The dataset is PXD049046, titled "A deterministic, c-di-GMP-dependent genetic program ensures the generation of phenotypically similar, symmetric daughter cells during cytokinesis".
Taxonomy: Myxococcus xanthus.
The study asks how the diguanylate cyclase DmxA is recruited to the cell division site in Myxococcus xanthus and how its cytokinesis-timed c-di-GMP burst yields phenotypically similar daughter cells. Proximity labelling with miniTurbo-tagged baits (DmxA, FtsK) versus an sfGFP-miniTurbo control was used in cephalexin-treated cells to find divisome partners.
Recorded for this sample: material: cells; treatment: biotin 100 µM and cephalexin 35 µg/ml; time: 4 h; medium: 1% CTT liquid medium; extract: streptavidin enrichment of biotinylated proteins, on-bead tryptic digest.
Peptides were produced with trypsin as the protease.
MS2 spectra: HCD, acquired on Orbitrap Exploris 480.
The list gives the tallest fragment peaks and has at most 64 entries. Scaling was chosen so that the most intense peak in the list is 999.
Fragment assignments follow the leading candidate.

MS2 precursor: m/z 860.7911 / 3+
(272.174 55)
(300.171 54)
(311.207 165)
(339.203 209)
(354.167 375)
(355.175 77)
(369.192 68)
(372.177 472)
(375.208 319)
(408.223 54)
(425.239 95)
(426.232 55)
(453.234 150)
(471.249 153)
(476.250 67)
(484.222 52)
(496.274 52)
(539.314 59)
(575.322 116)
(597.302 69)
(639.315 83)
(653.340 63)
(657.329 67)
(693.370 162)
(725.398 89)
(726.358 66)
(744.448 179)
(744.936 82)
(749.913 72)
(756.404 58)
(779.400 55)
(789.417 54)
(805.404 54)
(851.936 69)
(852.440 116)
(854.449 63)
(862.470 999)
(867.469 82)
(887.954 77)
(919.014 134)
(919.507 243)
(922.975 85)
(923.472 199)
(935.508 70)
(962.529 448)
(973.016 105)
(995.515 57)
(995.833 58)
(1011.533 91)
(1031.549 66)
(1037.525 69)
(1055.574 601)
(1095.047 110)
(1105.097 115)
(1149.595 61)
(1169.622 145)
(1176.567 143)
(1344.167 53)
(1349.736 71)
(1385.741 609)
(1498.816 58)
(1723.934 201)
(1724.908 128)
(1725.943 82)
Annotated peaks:
339.20,internal LPGA
354.17,b_3-H2O
372.18,b_3
375.21,y_3
453.23,b_4-H2O
471.25,b_4
476.25,y_4
575.32,y_5
639.32,b_5-H2O
657.33,b_5
693.37,y_12²⁺
726.36,b_6-H2O
749.91,y_13²⁺
789.42,y_7
862.47,y_16²⁺
887.95,b_16-NH3²⁺
919.01,y_17²⁺
962.53,y_18²⁺
1011.53,b_9
1031.55,y_9
1055.57,y_19²⁺
1105.10,y_20²⁺
1169.62,y_21²⁺
1385.74,y_12
1498.82,y_13
1723.93,y_16
Suggested sequence: EIEVWSLPGAIPEKIEVDVTPMK
Certainty: 99%
Precursor mass error: -1.6 ppm; Bond coverage: 14 of 22; From protein: Large ribosomal subunit protein bL25 (rplY, Q1D293); Species: Myxococcus xanthus; Neutral mass: 2579.351 Da